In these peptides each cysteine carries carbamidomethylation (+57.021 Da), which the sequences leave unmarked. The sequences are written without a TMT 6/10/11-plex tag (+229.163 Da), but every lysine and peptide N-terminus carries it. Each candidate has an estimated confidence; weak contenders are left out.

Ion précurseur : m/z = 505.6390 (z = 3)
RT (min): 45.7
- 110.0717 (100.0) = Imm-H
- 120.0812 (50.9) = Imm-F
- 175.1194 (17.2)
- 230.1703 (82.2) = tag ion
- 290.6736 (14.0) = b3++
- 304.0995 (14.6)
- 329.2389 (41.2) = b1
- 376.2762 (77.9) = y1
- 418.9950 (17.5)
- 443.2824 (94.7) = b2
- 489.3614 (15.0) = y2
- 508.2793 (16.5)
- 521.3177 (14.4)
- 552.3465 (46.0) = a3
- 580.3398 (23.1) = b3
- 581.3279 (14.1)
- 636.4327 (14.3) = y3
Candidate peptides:
#1 VNHIDAFLK (confidence 99%)
Modifications: only the fixed ones | Chemical formula: C65[13C]8H117N15[15N]2O17 | Monoisotopic mass: 1513.9022 Da | Precursor mass error: -4.7 ppm | Explained intensity: 86% | Backbone bonds with an ion: 6 of 8 | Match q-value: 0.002 | From protein: Sodium/potassium-transporting ATPase subunit beta (atp1b1a, Q6NYH5) | Residues: 101-109 | Protein's organism: Danio rerio | Cleavage: one end was not made by the enzyme | Order taken from the database: I4-A6

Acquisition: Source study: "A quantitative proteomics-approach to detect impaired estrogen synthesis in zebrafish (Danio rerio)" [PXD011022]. The sample under study is from Danio rerio. Sample details: material: liver; time: 21 days exposure. The sample was digested using trypsin. These spectra were measured on Q Exactive.